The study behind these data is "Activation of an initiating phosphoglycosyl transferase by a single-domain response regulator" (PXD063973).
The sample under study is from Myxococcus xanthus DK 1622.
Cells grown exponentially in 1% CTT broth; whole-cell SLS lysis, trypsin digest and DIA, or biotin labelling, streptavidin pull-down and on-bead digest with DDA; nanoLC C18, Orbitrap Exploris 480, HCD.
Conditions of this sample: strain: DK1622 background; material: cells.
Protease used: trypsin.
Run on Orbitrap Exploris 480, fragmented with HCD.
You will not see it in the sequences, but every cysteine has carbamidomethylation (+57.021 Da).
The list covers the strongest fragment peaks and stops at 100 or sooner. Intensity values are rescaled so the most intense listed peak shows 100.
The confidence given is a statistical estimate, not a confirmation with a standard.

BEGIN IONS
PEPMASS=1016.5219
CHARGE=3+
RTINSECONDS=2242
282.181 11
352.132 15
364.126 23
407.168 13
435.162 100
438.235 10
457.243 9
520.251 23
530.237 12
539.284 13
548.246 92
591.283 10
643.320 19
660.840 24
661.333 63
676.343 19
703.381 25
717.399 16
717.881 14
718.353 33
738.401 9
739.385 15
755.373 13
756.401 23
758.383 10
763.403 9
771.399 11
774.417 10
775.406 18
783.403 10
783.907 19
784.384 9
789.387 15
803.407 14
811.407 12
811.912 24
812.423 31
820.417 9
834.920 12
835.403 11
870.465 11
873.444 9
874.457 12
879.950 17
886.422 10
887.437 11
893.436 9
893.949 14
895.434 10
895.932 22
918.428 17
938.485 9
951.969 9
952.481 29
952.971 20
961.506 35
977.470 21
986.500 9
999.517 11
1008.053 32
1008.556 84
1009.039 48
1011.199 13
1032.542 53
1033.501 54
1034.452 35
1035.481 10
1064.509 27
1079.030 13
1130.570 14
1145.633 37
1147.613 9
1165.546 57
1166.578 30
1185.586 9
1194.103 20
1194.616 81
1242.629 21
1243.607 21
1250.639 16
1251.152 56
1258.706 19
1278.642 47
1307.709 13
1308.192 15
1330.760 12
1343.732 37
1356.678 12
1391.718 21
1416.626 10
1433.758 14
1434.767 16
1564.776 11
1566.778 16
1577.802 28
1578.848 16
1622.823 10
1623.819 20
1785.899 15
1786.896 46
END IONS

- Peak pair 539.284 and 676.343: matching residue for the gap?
  Taking the difference yields 137.059, in agreement with histidine (H), residue mass 137.059.

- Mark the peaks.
  * 438.235 = y(3)+
* 539.284 = y(4)+
* 676.343 = y(5)+
* 775.406 = y(6)+
* 961.506 = y(8)+
* 1032.542 = y(9)+
* 1145.633 = y(10)+
* 1258.706 = y(11)+
* 1008.053 = y(18)++
* 1194.103 = y(22)++
* 1250.639 = y(23)++
* 364.126 = b(3)+
* 435.162 = b(4)+
* 548.246 = b(5)+
* 661.333 = b(6)+
* 718.353 = b(7)+
* 789.387 = b(8)+
* 918.428 = b(9)+
* 895.434 = b(17)++
* 951.969 = b(18)++
* 758.383 = y(6)-NH3+
* 1185.586 = y(22)-NH3++
* 1391.718 = y(26)-NH3++
* 530.237 = b(5)-H2O+
* 643.320 = b(6)-H2O+
* 886.422 = b(17)-H2O++
* 999.517 = b(19)-H2O++
* 1079.030 = b(21)-NH3++
* 407.168 = a(4)+
* 520.251 = a(5)+
* 895.932 = b(17)++ iso1

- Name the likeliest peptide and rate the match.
  [-17.0265]-QHDALLGAEDPKLSEMALLASVVHTYQK, 0.99